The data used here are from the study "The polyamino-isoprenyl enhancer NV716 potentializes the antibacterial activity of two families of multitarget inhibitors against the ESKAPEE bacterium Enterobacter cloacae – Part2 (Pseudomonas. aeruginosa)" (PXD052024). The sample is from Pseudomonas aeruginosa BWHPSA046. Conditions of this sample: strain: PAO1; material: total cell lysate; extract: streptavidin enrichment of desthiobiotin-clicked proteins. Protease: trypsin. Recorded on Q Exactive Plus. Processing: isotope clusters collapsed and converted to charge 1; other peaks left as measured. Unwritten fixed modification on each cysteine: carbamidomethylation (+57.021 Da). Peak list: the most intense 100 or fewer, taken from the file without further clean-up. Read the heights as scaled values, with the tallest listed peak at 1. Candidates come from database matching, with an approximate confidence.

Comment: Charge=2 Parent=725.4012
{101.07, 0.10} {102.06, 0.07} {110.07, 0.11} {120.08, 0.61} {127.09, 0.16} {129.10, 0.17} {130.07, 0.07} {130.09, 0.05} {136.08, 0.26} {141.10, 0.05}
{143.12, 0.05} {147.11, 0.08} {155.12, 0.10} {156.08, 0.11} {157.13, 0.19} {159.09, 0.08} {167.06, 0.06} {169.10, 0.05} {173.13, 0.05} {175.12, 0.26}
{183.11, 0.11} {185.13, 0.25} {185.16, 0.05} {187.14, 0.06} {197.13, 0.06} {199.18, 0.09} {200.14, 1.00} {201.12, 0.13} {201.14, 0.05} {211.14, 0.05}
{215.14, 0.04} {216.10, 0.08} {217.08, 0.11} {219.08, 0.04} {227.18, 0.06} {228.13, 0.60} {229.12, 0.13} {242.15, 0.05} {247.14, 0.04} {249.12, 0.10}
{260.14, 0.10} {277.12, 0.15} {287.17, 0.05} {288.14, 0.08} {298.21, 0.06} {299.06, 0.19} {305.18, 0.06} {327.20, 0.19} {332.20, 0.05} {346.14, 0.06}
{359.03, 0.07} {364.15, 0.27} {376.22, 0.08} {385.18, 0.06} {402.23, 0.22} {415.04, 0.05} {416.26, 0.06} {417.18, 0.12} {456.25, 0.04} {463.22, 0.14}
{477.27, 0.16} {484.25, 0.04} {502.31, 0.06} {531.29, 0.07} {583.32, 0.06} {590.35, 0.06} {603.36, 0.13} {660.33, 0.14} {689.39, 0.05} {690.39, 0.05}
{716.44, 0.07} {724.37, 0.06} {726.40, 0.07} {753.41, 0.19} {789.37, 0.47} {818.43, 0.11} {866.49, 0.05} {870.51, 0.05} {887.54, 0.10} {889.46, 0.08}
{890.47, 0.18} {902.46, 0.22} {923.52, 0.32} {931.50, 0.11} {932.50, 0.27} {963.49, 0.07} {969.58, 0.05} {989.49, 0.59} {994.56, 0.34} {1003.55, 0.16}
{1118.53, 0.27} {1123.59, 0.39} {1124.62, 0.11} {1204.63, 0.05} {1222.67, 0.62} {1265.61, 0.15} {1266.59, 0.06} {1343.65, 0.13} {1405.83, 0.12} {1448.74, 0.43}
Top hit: NIVEAGLYITAGTK (high, 99%)
Molecular formula: C65H108N16O21; Calculated mass: 1448.7875 Da; Error: +0.2 ppm; Explained intensity: 33%; Bond coverage: 11 of 13; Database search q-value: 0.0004; Protein match: 2,3,4,5-tetrahydropyridine-2,6-dicarboxylate N-succinyltransferase (dapD, G3XD76); Location: 276-289; Measured neutral mass: 1448.788 Da
Marked peaks:
147.11  y1
305.18  y3
376.22  y4
477.27  y5
590.35  y6
753.41  y7
866.49  y8
923.52  y9
994.56  y10
1123.59  y11
1222.67  y12
228.13  b2
327.20  b3
456.25  b4
129.10  y1-H2O
130.09  y1-NH3
287.17  y3-H2O
200.14  a2
242.15  int. AGL
102.06  imm E
136.08  imm Y
201.14  a2 M+1